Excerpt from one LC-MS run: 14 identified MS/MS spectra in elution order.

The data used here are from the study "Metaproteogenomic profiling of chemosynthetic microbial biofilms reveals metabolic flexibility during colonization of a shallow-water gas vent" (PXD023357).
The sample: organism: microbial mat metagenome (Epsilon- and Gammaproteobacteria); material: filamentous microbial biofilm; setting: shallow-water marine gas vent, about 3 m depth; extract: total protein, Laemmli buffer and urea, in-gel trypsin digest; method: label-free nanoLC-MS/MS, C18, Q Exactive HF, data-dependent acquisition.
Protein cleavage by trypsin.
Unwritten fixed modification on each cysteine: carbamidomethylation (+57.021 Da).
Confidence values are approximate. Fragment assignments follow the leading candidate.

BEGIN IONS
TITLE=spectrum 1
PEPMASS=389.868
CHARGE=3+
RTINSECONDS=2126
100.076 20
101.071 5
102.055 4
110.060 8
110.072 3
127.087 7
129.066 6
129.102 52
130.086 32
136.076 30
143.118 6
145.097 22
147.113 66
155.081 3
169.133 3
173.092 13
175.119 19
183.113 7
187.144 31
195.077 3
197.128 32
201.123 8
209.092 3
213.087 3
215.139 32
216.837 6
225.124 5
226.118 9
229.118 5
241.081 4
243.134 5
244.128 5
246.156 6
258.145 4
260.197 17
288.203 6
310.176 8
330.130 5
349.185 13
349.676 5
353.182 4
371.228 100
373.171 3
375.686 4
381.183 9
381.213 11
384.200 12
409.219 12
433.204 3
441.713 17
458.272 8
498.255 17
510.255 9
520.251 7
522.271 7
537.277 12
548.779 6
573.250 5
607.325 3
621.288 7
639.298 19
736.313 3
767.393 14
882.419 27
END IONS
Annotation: 147.11 (y1) | 310.18 (y2) | 381.21 (y3) | 510.26 (y4) | 639.30 (y5) | 767.39 (y6) | 384.20 (y6 2+) | 882.42 (y7) | 441.71 (y7 2+) | 498.26 (y8 2+) | 548.78 (y9 2+) | 173.09 (b2) | 129.10 (y1-H2O) | 130.09 (y1-NH3) | 621.29 (y5-H2O) | 375.69 (y6-NH3 2+) | 433.20 (y7-NH3 2+) | 155.08 (b2-H2O) | 145.10 (a2) | 330.13 (int(EEA)) | 373.17 (int(DKE)) | 102.06 (imm. E) | 136.08 (imm. Y)
Candidate: ATLDKEEAYK
Confidence: high, 99%
Chemical formula: C51H82N12O19

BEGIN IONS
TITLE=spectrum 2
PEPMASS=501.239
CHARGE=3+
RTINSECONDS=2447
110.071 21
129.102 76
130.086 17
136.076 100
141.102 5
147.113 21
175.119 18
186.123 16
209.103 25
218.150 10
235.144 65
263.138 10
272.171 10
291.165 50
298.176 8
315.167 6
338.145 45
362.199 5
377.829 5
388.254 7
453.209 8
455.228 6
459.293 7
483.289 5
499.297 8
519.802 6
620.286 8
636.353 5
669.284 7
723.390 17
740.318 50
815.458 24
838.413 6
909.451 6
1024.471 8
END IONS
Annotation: 175.12 (y1) | 272.17 (y2) | 499.30 (y4) | 636.35 (y5) | 723.39 (y6) | 362.20 (y6 2+) | 838.41 (y7) | 909.45 (y8) | 455.23 (y8 2+) | 1024.47 (y9) | 620.29 (y11 2+) | 263.14 (b2) | 235.14 (a2) | 453.21 (int(DSHI)) | 110.07 (imm. H) | 136.08 (imm. Y)
Candidate: VYTNDADSHINPR
Confidence: high, 99%
Chemical formula: C63H96N20O23

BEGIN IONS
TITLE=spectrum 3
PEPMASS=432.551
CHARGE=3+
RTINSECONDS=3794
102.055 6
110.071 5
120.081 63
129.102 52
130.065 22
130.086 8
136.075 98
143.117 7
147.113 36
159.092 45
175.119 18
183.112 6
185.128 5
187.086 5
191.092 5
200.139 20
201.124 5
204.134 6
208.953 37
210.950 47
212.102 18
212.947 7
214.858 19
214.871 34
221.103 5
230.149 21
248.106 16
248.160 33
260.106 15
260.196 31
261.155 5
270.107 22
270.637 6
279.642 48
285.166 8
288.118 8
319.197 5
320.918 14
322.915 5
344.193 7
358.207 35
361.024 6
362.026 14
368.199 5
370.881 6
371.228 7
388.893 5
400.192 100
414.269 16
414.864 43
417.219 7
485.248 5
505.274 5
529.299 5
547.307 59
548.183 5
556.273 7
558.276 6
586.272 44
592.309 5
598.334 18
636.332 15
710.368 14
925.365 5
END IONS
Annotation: 147.11 (y1) | 260.20 (y2) | 547.31 (y5) | 710.37 (y6) | 285.17 (b2) | 400.19 (b3) | 586.27 (b4) | 129.10 (y1-H2O) | 130.09 (y1-NH3) | 371.23 (y3-H2O) | 529.30 (y5-H2O) | 558.28 (a4) | 270.11 (int(GTE-H2O)) | 288.12 (int(GTE)) | 102.06 (imm. E) | 136.08 (imm. Y) | 159.09 (imm. W)
Candidate: RQDWYGTELK
Confidence: high, 99%
Chemical formula: C58H86N16O18

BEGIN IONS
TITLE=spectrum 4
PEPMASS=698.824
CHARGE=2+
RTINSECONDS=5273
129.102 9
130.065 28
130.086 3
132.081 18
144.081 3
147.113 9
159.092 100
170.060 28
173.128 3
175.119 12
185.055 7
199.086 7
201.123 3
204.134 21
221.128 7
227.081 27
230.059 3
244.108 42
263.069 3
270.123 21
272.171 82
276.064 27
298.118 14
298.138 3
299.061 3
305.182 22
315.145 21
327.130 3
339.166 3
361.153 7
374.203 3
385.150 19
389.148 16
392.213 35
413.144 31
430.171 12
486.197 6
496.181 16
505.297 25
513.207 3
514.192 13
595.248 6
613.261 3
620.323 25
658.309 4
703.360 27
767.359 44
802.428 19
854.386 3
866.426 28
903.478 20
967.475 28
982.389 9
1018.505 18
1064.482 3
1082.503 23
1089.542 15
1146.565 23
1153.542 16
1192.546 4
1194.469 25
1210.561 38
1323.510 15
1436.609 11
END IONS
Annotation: 147.11 (y1) | 204.13 (y2) | 305.18 (y3) | 392.21 (y4) | 505.30 (y5) | 620.32 (y6) | 767.36 (y7) | 866.43 (y8) | 967.48 (y9) | 1082.50 (y10) | 1153.54 (y11) | 1210.56 (y12) | 244.11 (b2) | 315.15 (b3) | 430.17 (b4) | 129.10 (y1-H2O) | 130.09 (y1-NH3) | 374.20 (y4-H2O) | 703.36 (y7-CH4SO) | 802.43 (y8-CH4SO) | 903.48 (y9-CH4SO) | 1018.51 (y10-CH4SO) | 1064.48 (y10-H2O) | 1089.54 (y11-CH4SO) | 1146.57 (y12-CH4SO) | 1192.55 (y12-H2O) | 513.21 (b5-H2O) | 173.13 (int(TV-CO)) | 201.12 (int(TV)) | 263.07 (int(M[Oxidation]D)) | 159.09 (imm. W)
Candidate: WGADTVM[Oxidation]DLSTGK
Confidence: high, 99%
Chemical formula: C59H93N15O22S

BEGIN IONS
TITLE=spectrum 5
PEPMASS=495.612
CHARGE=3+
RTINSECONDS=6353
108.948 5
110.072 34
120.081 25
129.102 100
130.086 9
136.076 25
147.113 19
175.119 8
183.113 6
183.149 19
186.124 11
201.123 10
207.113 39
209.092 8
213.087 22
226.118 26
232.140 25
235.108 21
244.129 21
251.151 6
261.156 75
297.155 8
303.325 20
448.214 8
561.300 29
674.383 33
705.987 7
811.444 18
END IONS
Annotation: 175.12 (y1) | 232.14 (y2) | 448.21 (y4) | 186.12 (b2) | 561.30 (b5) | 674.38 (b6) | 811.44 (b7) | 297.16 (b3-H2O) | 110.07 (imm. H) | 120.08 (imm. F)
Candidate: GKEVFLHLITDGR
Confidence: high, 99%
Chemical formula: C67H109N19O19

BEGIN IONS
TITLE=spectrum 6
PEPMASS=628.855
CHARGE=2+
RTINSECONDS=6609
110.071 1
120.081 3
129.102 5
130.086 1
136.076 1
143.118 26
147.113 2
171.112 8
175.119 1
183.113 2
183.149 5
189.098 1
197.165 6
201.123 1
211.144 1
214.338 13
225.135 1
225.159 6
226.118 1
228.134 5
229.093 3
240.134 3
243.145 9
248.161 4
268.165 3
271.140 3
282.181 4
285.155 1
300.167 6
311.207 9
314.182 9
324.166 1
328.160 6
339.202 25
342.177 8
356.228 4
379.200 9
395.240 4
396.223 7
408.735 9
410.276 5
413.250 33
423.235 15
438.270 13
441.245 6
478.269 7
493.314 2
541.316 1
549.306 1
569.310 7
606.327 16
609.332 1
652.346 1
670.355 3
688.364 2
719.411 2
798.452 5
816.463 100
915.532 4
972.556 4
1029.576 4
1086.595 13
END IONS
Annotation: 147.11 (y1) | 248.16 (y2) | 379.20 (y3) | 478.27 (y4) | 549.31 (y5) | 606.33 (y6) | 719.41 (y7) | 816.46 (y8) | 408.74 (y8 2+) | 915.53 (y9) | 972.56 (y10) | 1029.58 (y11) | 1086.60 (y12) | 171.11 (b2) | 228.13 (b3) | 285.16 (b4) | 342.18 (b5) | 441.25 (b6) | 129.10 (y1-H2O) | 130.09 (y1-NH3) | 798.45 (y8-H2O) | 324.17 (b5-H2O) | 423.24 (b6-H2O) | 143.12 (a2) | 314.18 (a5) | 413.25 (a6) | 183.15 (int(PI-CO)) | 211.14 (int(PI)) | 268.17 (int(PIG)) | 271.14 (int(GGGV)) | 339.20 (int(PIGA)) | 438.27 (int(PIGAV)) | 569.31 (int(PIGAVM))
Candidate: GLGGGVPIGAVMTK
Confidence: high, 99%
Chemical formula: C55H97N15O16S

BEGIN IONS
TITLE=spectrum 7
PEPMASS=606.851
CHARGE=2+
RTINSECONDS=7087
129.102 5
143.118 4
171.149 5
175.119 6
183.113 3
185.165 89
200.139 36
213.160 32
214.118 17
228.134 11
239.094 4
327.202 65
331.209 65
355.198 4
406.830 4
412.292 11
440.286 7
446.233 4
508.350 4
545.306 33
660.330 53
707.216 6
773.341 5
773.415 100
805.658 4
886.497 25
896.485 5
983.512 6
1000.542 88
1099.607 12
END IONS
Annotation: 175.12 (y1) | 331.21 (y3) | 446.23 (y4) | 545.31 (y5) | 660.33 (y6) | 773.42 (y7) | 886.50 (y8) | 1000.54 (y9) | 1099.61 (y10) | 213.16 (b2) | 327.20 (b3) | 440.29 (b4) | 983.51 (y9-NH3) | 185.17 (a2) | 412.29 (a4) | 200.14 (int(NI-CO)) | 214.12 (int(VN)) | 228.13 (int(NI))
Candidate: IVNIIDVDGVR
Confidence: high, 99%
Chemical formula: C53H93N15O17

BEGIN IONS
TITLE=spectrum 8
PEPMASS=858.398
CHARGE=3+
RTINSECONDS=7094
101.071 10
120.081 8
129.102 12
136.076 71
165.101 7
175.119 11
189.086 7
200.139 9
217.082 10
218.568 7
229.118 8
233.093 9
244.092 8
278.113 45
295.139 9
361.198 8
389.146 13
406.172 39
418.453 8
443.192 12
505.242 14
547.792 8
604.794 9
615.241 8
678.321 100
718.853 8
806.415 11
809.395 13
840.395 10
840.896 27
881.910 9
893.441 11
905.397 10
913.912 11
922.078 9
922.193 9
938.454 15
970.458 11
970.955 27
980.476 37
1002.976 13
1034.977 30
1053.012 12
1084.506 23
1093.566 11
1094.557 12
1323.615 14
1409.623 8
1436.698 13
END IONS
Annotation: 175.12 (y1) | 678.32 (y5) | 806.42 (y6) | 893.44 (y7) | 980.48 (y8) | 1093.57 (y9) | 604.79 (y10 2+) | 1323.62 (y11) | 1436.70 (y12) | 718.85 (y12 2+) | 278.11 (b2) | 406.17 (b3) | 505.24 (b4) | 389.15 (b3-NH3) | 229.12 (int(VE)) | 101.07 (imm. Q) | 136.08 (imm. Y)
Candidate: YNQVEM[Oxidation]LNQIDDLSSKPNYER isolated at M+1
Confidence: fairly high, 90%
Chemical formula: C109H170N30O40S

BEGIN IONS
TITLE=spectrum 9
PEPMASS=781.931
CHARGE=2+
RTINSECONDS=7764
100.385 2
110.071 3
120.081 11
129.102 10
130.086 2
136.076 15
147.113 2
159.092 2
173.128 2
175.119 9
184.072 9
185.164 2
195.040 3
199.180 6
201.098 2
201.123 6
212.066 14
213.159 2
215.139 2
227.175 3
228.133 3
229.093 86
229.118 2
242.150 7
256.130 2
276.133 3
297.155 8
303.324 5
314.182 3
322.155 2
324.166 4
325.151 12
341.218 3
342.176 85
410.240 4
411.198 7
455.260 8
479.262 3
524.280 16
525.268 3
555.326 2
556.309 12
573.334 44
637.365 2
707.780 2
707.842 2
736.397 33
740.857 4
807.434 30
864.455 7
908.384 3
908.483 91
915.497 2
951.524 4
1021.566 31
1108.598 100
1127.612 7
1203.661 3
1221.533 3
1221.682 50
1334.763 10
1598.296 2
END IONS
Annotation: 175.12 (y1) | 573.33 (y5) | 736.40 (y6) | 807.43 (y7) | 908.48 (y8) | 1021.57 (y9) | 1108.60 (y10) | 1221.68 (y11) | 1334.76 (y12) | 229.09 (b2) | 342.18 (b3) | 455.26 (b4) | 555.33 (y5-H2O) | 556.31 (y5-NH3) | 1203.66 (y11-H2O) | 212.07 (b2-NH3) | 324.17 (b3-H2O) | 325.15 (b3-NH3) | 524.28 (b5-H2O) | 525.27 (b5-NH3) | 637.37 (b6-H2O) | 201.10 (a2) | 314.18 (a3) | 173.13 (int(LS-CO)) | 199.18 (int(LL-CO)) | 201.12 (int(LS)) | 215.14 (int(IT)) | 227.18 (int(LL)) | 228.13 (int(NL)) | 341.22 (int(NLL)) | 136.08 (imm. Y)
Candidate: NNLLSITAYPSTLR
Confidence: high, 99%
Chemical formula: C69H115N19O22

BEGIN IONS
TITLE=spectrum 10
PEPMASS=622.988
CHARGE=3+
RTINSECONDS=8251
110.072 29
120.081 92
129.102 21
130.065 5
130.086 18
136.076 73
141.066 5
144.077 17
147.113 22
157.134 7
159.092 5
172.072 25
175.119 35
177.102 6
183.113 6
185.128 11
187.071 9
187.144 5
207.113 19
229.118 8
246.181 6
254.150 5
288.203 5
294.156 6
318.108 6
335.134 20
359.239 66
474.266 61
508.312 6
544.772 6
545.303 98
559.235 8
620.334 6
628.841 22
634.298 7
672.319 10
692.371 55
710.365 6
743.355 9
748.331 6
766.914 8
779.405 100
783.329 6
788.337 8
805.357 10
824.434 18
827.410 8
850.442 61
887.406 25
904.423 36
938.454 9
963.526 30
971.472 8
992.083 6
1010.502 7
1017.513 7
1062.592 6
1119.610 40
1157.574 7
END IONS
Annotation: 175.12 (y1) | 288.20 (y2) | 963.53 (y9) | 1062.59 (y10) | 1119.61 (y11) | 628.84 (y12 2+) | 710.37 (y13 2+) | 766.91 (y14 2+) | 172.07 (b2) | 335.13 (b3) | 748.33 (b6) | 805.36 (b7) | 904.42 (b8) | 620.33 (y12-NH3 2+) | 318.11 (b3-NH3) | 788.34 (b7-NH3) | 887.41 (b8-NH3) | 144.08 (a2) | 294.16 (int(HGV)) | 110.07 (imm. H) | 120.08 (imm. F) | 136.08 (imm. Y)
Candidate: NGYLYHGVVAAFAESLR
Confidence: high, 99%
Chemical formula: C86H127N23O24

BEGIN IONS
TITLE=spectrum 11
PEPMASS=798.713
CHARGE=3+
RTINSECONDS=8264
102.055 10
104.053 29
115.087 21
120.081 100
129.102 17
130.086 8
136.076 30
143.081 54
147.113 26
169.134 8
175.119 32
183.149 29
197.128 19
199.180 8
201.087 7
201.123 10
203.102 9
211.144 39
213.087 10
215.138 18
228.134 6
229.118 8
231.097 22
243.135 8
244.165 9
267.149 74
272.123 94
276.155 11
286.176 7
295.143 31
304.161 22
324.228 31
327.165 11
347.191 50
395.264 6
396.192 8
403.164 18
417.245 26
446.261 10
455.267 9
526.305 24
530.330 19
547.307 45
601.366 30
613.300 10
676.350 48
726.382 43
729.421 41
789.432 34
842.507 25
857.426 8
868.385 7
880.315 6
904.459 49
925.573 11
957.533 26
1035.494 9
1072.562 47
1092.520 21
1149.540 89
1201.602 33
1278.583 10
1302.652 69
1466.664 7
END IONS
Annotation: 147.11 (y1) | 276.16 (y2) | 347.19 (y3) | 446.26 (y4) | 547.31 (y5) | 676.35 (y6) | 789.43 (y7) | 904.46 (y8) | 1035.49 (y9) | 1092.52 (y10) | 1149.54 (y11) | 1278.58 (y12) | 1466.66 (y14) | 143.08 (b2) | 272.12 (b3) | 403.16 (b4) | 613.30 (b6) | 726.38 (b7) | 857.43 (b8) | 129.10 (y1-H2O) | 130.09 (y1-NH3) | 115.09 (a2) | 183.15 (int(PI-CO)) | 201.09 (int(AE)) | 201.12 (int(TV)) | 203.10 (int(TE-CO)) | 211.14 (int(PI)) | 213.09 (int(TE-H2O)) | 215.14 (int(IE-CO)) | 229.12 (int(DI)) | 231.10 (int(TE)) | 243.14 (int(IE)) | 324.23 (int(PII)) | 455.27 (int(MPII)) | 526.31 (int(PIIMA)) | 102.06 (imm. E) | 104.05 (imm. M)
Candidate: AAEMPIIMASTEGGMDIETVAEK
Confidence: high, 99%
Chemical formula: C100H168N24O37S3
Apparently also in the isolation window: FFTEDDIQAIIER, 2+, precursor 798.90. Ions: 175.12 (y1) | 295.14 (b2) | 304.16 (y2) | 396.19 (b3) | 417.25 (y3) | 530.33 (y4) | 601.37 (y5) | 729.42 (y6) | 842.51 (y7) | 957.53 (y8) | 1072.56 (y9) | 1201.60 (y10) | 1302.65 (y11)

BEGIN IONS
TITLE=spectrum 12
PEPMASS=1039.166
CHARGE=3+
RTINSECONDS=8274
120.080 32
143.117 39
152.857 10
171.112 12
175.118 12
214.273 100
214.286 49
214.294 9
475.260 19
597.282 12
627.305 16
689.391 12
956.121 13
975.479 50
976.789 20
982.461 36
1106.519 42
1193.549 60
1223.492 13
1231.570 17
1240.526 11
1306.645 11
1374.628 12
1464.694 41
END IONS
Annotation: 175.12 (y1) | 475.26 (y4) | 689.39 (y6) | 975.48 (y9) | 1106.52 (y10) | 1193.55 (y11) | 597.28 (y11 2+) | 1306.65 (y12) | 1464.69 (y14) | 982.46 (y27 3+) | 171.11 (b2) | 143.12 (a2) | 120.08 (imm. F)
Candidate: AVPTGTQNFM[Oxidation]EAFIQGTISMGNDTIGKDR
Confidence: fairly high, 90%
Chemical formula: C132H211N37O46S2

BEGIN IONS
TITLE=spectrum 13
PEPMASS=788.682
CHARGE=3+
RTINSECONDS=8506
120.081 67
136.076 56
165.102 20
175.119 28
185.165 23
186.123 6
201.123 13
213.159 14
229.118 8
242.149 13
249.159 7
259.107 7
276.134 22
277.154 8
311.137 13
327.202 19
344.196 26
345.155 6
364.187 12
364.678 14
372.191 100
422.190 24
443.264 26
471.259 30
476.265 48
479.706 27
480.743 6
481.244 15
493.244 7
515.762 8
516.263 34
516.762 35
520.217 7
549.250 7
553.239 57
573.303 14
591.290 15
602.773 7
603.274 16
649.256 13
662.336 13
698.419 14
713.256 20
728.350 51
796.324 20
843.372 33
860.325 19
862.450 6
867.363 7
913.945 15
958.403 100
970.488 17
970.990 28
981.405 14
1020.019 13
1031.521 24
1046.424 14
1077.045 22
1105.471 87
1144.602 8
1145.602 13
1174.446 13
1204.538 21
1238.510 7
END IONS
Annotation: 175.12 (y1) | 713.26 (y5) | 860.33 (y6) | 1174.45 (y9) | 276.13 (b2) | 520.22 (y4-CH4SO) | 649.26 (y5-CH4SO) | 796.32 (y6-CH4SO) | 867.36 (y7-CH4SO) | 981.41 (y8-CH4SO) | 1238.51 (y10-CH4SO) | 259.11 (b2-NH3) | 345.16 (b3-H2O) | 120.08 (imm. F) | 136.08 (imm. Y)
Candidate: FQSLYFYLQENAFEM[Oxidation]M[Oxidation]DR
Confidence: fairly high, 90%
Chemical formula: C107H150N24O33S2

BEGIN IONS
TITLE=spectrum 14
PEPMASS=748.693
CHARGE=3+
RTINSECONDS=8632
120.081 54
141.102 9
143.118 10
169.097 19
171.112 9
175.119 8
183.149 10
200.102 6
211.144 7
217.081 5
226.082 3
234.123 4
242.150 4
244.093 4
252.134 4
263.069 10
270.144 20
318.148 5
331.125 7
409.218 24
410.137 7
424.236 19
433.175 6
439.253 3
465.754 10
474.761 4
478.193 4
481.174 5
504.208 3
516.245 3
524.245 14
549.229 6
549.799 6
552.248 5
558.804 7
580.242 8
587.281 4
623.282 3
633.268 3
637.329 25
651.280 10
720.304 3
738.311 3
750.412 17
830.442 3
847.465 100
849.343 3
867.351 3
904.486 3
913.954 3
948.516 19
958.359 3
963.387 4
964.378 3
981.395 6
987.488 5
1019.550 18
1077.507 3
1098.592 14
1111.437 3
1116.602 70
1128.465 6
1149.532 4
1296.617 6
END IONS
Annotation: 175.12 (y1) | 409.22 (y3) | 524.25 (y4) | 637.33 (y5) | 750.41 (y6) | 847.47 (y7) | 424.24 (y7 2+) | 948.52 (y8) | 474.76 (y8 2+) | 171.11 (b2) | 318.15 (b3) | 433.18 (b4) | 580.24 (b5) | 651.28 (b6) | 830.44 (y7-NH3) | 465.75 (y8-H2O 2+) | 516.25 (b5-CH4SO) | 587.28 (b6-CH4SO) | 633.27 (b6-H2O) | 143.12 (a2) | 552.25 (a5) | 623.28 (a6) | 183.15 (int(PL-CO)) | 211.14 (int(PL)) | 226.08 (int(EN-H2O)) | 244.09 (int(EN)) | 263.07 (int(M[Oxidation]D)) | 410.14 (int(M[Oxidation]DF)) | 439.25 (int(PLLD)) | 481.17 (int(M[Oxidation]DFA)) | 120.08 (imm. F)
Candidate: GLM[Oxidation]DFAAENFPSTPLLDYAR
Confidence: high, 99%
Chemical formula: C101H150N24O32S